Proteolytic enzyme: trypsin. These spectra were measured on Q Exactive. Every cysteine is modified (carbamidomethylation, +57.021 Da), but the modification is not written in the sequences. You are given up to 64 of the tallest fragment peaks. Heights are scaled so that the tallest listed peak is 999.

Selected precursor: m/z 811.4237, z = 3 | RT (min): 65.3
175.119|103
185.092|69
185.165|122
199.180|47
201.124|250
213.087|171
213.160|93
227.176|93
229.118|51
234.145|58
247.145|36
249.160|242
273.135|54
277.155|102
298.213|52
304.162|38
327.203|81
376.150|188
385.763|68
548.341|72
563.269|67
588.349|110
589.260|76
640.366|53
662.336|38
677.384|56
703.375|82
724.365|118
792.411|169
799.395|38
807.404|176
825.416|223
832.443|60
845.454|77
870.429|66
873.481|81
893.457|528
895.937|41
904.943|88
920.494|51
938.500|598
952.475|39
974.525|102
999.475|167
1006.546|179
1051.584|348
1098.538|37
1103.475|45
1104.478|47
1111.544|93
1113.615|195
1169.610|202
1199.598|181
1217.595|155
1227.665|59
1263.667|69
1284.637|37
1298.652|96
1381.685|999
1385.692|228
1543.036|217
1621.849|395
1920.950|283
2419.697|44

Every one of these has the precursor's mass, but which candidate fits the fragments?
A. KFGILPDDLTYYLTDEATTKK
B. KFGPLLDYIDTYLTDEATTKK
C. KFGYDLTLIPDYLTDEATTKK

C fits best.

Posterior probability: 99%
Peak assignments: 185.092: internal-PD-CO | 199.180: internal-LI-CO | 201.124: internal-DL-CO | 213.087: internal-PD | 227.176: internal-LI | 229.118: internal-DL | 249.160: internal-YL-CO | 277.155: internal-YL | 376.150: internal-PDY | 548.341: y5 | 677.384: y6 | 724.365: b6 | 792.411: y7 | 807.404: b7-H2O | 825.416: b7 | 893.457: y8 | 920.494: b8-H2O | 938.500: b8 | 1006.546: y9 | 1051.584: b9 | 1169.610: y10 | 1263.667: b11 | 1284.637: y11 | 1381.685: y12